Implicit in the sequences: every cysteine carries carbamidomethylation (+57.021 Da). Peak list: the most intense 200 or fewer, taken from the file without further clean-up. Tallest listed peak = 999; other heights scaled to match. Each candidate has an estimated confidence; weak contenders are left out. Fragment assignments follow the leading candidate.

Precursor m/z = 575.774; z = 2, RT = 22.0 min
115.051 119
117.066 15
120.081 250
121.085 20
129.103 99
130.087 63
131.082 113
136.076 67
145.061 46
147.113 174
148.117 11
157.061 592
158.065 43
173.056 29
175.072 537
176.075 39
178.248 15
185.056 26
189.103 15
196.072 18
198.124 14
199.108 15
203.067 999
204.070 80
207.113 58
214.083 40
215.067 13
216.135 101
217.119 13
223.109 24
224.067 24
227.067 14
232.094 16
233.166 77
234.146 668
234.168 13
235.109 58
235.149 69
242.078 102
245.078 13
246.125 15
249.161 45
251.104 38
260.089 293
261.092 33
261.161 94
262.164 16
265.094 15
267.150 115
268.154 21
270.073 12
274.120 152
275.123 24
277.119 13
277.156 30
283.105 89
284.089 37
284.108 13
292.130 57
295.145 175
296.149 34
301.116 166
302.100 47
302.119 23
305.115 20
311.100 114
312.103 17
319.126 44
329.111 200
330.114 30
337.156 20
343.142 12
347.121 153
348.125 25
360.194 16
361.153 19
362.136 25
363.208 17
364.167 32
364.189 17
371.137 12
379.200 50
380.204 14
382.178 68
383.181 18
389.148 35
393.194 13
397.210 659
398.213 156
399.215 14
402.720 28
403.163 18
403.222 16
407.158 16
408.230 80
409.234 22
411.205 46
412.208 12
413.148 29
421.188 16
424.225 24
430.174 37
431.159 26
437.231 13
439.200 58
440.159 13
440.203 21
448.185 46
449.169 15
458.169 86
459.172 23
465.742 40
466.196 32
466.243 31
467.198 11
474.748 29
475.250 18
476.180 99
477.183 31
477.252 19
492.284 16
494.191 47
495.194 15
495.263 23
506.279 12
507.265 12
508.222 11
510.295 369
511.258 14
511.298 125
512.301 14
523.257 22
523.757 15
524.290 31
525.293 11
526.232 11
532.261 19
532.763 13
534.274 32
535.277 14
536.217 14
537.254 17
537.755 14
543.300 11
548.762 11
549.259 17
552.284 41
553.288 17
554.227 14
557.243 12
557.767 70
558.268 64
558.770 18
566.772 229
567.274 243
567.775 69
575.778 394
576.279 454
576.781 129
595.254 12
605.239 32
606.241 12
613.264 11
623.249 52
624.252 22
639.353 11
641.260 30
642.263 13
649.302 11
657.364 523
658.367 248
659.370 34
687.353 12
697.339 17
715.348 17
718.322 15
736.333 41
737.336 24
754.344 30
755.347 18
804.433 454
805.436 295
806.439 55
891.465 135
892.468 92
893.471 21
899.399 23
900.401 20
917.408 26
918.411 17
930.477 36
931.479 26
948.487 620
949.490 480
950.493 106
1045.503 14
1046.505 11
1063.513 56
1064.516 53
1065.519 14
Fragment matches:
GS-CO internal 117.07
imm F 120.08
imm F isotope 121.09
y1-H2O 129.10
y1-NH3 130.09
imm Y 136.08
GS internal 145.06
y1 147.11
y1 isotope 148.12
DG internal 173.06
a2 175.07
a2 isotope 176.08
b2-H2O 185.06
b2 203.07
b2 isotope 204.07
SF-CO internal 207.11
y2-H2O 216.14
y2-NH3 217.12
YS-CO internal 223.11
a3 232.09
FL-CO internal 233.17
y2 234.15
FL-CO internal isotope 234.17
SF internal 235.11
y2 isotope 235.15
b3-H2O 242.08
LY-CO internal 249.16
YS internal 251.10
b3 260.09
b3 isotope 261.09
FL internal 261.16
FL internal isotope 262.16
FF-CO internal 267.15
FF-CO internal isotope 268.15
GSF-H2O internal 274.12
GSF-H2O internal isotope 275.12
LY internal 277.16
GSF internal 292.13
FF internal 295.15
FF internal isotope 296.15
a4 319.13
b4-H2O 329.11
b4-H2O isotope 330.11
b4 347.12
b4 isotope 348.13
SFF-H2O internal 364.17
LYS internal 364.19
y3-H2O 379.20
y3-H2O isotope 380.20
SFF internal 382.18
SFF internal isotope 383.18
y3 397.21
y3 isotope 398.21
y3 2nd isotope 399.22
y6 2+ 402.72
y6 2+ isotope 403.22
DGSF internal 407.16
FFL internal 408.23
FFL internal isotope 409.23
FLY internal 424.23
y7-H2O 2+ 437.23
GSFF internal 439.20
GSFF internal isotope 440.20
y8-H2O 2+ 465.74
a5 466.20
y8-H2O 2+ isotope 466.24
a5 isotope 467.20
y8 2+ 474.75
y8 2+ isotope 475.25
b5-H2O 476.18
b5-H2O isotope 477.18
y4-H2O 492.28
b5 494.19
b5 isotope 495.19
SFFL internal 495.26
y4 510.30
FLYS internal 511.26
y4 isotope 511.30
y4 2nd isotope 512.30
y9-H2O 2+ 523.26
y9-H2O 2+ isotope 523.76
y9 2+ 532.26
y9 2+ isotope 532.76
prec-H2O 2+ 566.77
prec-H2O 2+ isotope 567.27
prec-H2O 2+ 2nd isotope 567.78
prec 2+ 575.78
prec 2+ isotope 576.28
prec 2+ 2nd isotope 576.78
a6 613.26
b6-H2O 623.25
b6-H2O isotope 624.25
y5-H2O 639.35
b6 641.26
b6 isotope 642.26
y5 657.36
y5 isotope 658.37
y5 2nd isotope 659.37
b7-H2O 736.33
b7-H2O isotope 737.34
b7 754.34
b7 isotope 755.35
y6 804.43
y6 isotope 805.44
y6 2nd isotope 806.44
y7 891.47
y7 isotope 892.47
y7 2nd isotope 893.47
b8-H2O 899.40
b8-H2O isotope 900.40
b8 917.41
b8 isotope 918.41
y8-H2O 930.48
y8-H2O isotope 931.48
y8 948.49
y8 isotope 949.49
y8 2nd isotope 950.49
y9-H2O 1045.50
y9-H2O isotope 1046.51
y9 1063.51
y9 isotope 1064.52
y9 2nd isotope 1065.52
Peptide call: SDGSFFLYSK, 0.99
Mods: none; Share of listed intensity explained: 82%; Cleavages seen: 9 of 9; Measured neutral mass: 1149.533 Da; Specificity: one end was not made by the enzyme; Order not shown by the fragments: none

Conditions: Sample organism: Homo sapiens. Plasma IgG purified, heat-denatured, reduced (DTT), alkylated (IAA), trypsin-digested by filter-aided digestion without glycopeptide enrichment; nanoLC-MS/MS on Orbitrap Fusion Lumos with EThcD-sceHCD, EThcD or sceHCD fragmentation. Proteolytic enzyme: trypsin. For these measurements the instrument was Orbitrap Fusion Lumos and fragmentation was done by HCD.